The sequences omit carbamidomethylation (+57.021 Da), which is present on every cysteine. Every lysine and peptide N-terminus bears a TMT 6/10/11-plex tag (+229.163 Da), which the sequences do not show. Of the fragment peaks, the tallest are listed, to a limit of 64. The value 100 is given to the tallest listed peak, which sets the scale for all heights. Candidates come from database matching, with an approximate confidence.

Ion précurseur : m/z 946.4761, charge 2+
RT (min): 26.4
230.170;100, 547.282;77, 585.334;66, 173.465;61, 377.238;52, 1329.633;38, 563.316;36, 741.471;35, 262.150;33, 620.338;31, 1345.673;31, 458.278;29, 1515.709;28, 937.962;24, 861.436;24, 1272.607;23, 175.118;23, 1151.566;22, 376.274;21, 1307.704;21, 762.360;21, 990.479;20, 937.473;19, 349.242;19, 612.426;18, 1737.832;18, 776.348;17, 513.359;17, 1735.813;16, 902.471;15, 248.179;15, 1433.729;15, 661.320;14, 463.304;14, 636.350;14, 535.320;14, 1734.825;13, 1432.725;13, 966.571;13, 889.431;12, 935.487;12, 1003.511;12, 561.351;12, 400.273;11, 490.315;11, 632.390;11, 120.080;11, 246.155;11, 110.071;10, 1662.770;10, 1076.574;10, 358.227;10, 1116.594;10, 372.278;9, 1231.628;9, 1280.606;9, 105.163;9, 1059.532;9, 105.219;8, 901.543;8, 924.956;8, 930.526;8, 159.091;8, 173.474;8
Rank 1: FWGPGQTLGGDGVESR, 99%
Formula: C81[13C]4H127N22[15N]O26 | Monoisotopic mass: 1890.9427 Da | Backbone bonds with an ion: 9 of 15 | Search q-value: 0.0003
Interpreted peaks: cleaved tag at 230.170, y5 at 547.282, b1 at 377.238, y14 at 1329.633, b2 at 563.316, y2 at 262.150, b3 at 620.338, b11 at 1345.673, y15 at 1515.709, p-NH3++ at 937.962, y13 at 1272.607, y1 at 175.118, y10 at 990.479, p-H2O++ at 937.473, a1 at 349.242, y8 at 776.348, b6 at 902.471, a2 at 535.320, y9 at 889.431, b7 at 1003.511, immonium F at 120.080, b8 at 1116.594, immonium W at 159.091

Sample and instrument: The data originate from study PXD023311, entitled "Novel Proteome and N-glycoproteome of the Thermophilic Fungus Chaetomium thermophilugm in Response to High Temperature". Sample: Thermochaetoides thermophila. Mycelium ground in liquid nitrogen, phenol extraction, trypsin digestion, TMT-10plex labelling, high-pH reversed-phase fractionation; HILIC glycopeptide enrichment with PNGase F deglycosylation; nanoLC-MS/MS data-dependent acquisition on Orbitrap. Recorded for this sample: strain: CGMCC 3.17990; material: mycelium; medium: CCM medium; time: 3 days growth; temperature: 30, 50 and 55 °C mixed in one TMT set; fraction: 4. The proteins were cleaved with trypsin. For these measurements the instrument was Q Exactive Plus and fragmentation was done by HCD.